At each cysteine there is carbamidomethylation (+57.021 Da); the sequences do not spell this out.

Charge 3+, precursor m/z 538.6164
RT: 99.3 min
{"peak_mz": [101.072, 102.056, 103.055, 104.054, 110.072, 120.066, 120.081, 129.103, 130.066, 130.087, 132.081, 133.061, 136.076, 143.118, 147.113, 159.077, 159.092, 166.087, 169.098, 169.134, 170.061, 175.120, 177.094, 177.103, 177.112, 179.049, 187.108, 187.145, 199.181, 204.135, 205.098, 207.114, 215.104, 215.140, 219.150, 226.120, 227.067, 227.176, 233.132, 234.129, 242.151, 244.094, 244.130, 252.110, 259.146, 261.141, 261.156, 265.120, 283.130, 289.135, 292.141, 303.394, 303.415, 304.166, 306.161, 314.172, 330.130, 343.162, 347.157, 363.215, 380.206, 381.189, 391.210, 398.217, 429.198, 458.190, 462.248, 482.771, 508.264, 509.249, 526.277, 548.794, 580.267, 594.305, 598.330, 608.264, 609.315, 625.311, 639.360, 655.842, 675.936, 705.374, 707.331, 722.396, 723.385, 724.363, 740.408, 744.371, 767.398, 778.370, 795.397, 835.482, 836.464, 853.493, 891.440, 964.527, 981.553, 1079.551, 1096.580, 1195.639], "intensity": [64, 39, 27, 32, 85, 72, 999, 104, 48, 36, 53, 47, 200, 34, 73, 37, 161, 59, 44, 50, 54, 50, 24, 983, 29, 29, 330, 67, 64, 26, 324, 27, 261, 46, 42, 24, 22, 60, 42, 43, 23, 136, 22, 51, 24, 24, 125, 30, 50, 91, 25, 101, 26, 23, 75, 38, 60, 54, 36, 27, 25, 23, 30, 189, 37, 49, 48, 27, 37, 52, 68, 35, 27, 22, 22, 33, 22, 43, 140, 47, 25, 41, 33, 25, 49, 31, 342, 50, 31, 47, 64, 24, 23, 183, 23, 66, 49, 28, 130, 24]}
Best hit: GFVDVDQLTLQHNK 99%
Modifications: none
Molecular formula: C71H112N20O23
Calculated mass: 1612.8209 Da
Precursor error: +4.0 ppm
Matched intensity: 69%
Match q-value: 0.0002
Source protein: Sulfide:quinone oxidoreductase, mitochondrial (Sqor, Q9VZF6)
Protein's organism: Drosophila melanogaster
Observed mass: 1612.827 Da
Specificity: one end was not made by the enzyme
Order not shown by the fragments: G1-F2
Fragment ions: [(101.072, "Imm-Q"), (110.072, "Imm-H"), (120.081, "Imm-F"), (129.103, "y1-H2O"), (130.087, "y1-NH3"), (147.113, "y1"), (177.103, "a2"), (187.108, "int(VD-CO)"), (187.145, "int(LT-CO)"), (205.098, "b2"), (215.104, "int(VD)"), (215.140, "int(LT)"), (242.151, "int(QL)"), (244.094, "int(DQ)"), (244.130, "y2-NH3"), (252.110, "int(HN)"), (261.156, "y2"), (304.166, "b3"), (314.172, "int(VDV)"), (330.130, "int(DVD)"), (343.162, "int(VDQ)"), (380.206, "y3-H2O"), (381.189, "y3-NH3"), (398.217, "y3"), (429.198, "int(VDVD)"), (458.190, "int(DVDQ)"), (482.771, "y8-NH3²⁺"), (508.264, "y4-H2O"), (509.249, "y4-NH3"), (526.277, "y4"), (548.794, "y9²⁺"), (598.330, "y10²⁺"), (639.360, "y5"), (655.842, "y11²⁺"), (705.374, "y12²⁺"), (722.396, "y6-H2O"), (723.385, "y6-NH3"), (740.408, "y6"), (835.482, "y7-H2O"), (836.464, "y7-NH3"), (853.493, "y7"), (964.527, "y8-NH3"), (981.553, "y8"), (1079.551, "y9-NH3"), (1096.580, "y9"), (1195.639, "y10")]

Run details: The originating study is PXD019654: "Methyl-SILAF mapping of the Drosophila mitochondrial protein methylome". Sample: Drosophila melanogaster. Digestion of the proteins employed trypsin. Fragmentation was done with HCD.